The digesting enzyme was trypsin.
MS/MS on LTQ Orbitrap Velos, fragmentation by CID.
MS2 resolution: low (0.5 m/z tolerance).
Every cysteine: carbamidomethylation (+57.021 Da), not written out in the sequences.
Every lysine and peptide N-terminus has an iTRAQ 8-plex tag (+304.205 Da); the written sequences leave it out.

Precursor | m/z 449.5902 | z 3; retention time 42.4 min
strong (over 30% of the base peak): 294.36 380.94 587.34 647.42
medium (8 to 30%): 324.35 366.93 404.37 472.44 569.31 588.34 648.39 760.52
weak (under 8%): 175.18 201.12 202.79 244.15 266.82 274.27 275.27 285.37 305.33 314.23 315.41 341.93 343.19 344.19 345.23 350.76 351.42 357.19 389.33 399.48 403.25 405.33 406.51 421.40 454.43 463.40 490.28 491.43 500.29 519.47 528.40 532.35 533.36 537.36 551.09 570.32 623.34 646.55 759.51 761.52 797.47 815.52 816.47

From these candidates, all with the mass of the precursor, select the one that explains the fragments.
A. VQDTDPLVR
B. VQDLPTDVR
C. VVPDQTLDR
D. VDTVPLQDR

VQDLPTDVR (B). A count of matched b and y ions gives 8 for A, 13 for B, 4 for C and 6 for D.

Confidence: 99%
Peak assignments: 274.27 y(2), 285.37 y(5)-H2O(2+), 294.36 y(5)(2+), 324.35 b(3)(2+), 341.93 y(6)-H2O(2+), 350.76 y(6)(2+), 380.94 b(4)(2+), 404.37 b(1), 405.33 b(1) M+1, 463.40 y(8)-H2O(2+), 472.44 y(8)(2+), 490.28 y(4), 491.43 y(4) M+1, 532.35 b(2), 533.36 b(2) M+1, 569.31 y(5)-H2O, 587.34 y(5), 588.34 y(5) M+1, 647.42 b(3), 648.39 b(3) M+1, 760.52 b(4), 761.52 b(4) M+1, 815.52 y(7), 816.47 y(7) M+1